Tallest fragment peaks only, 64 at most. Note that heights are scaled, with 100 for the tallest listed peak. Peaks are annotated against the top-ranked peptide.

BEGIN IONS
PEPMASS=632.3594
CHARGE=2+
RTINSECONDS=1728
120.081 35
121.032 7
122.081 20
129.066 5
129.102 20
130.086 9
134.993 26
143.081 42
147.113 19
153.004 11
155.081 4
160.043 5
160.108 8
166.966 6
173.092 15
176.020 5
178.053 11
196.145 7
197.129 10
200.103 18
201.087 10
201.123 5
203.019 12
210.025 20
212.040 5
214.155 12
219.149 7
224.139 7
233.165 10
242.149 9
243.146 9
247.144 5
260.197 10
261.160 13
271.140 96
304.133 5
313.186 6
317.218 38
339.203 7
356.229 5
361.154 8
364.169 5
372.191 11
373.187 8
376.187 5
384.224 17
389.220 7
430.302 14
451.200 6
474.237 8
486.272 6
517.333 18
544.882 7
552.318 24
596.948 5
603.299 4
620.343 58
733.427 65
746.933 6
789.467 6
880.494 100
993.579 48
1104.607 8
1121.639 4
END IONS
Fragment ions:
| m/z | ion |
|---|---|
| 147.113 | y1+ +K |
| 260.197 | y2+ +L |
| 317.218 | y3+ +G |
| 430.302 | y4+ +L |
| 517.333 | y5+ +S |
| 620.343 | y6+ +C |
| 733.427 | y7+ +L |
| 880.494 | y8+ +F |
| 993.579 | y9+ +L |
| 1121.639 | y10+ +Q |
| 143.081 | b2+ +AA |
| 271.140 | b3+ +Q |
| 384.224 | b4+ +L |
| 129.102 | y1-H2O+ |
| 130.086 | y1-NH3+ |
| 1104.607 | y10-NH3+ |
| 552.318 | y10-H2O++ |
| 243.146 | a3+ |
| 356.229 | a4+ |
| 200.103 | int(AQ) |
| 201.123 | int(SL) |
| 214.155 | int(QL-CO) |
| 233.165 | int(LF-CO) |
| 242.149 | int(QL) |
| 261.160 | int(LF) |
| 304.133 | int(LCS) |
| 313.186 | int(AQL) |
| 361.154 | int(CSLG) |
| 364.169 | int(FLC) |
| 389.220 | int(QLF) |
| 451.200 | int(FLCS) |
| 120.081 | immonium F |
Assignment: AAQLFLCSLGLK - confident, 99%
Elemental formula: C58H98N14O15S | Theoretical neutral mass: 1262.7057 Da | Matched intensity: 73% | Cleavages seen: 10 of 11 | Residues the ladder does not order: none

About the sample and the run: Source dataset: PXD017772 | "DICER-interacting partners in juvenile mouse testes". Sampled organism(s): Mus musculus. Sample details: material: testis lysate; time: 17-18 days postpartum; treatment: anti-DICER immunoprecipitation; extract: immunoprecipitate, on-bead trypsin digest. For digestion, trypsin was used. MS2 spectra: HCD, acquired on Q Exactive HF-X.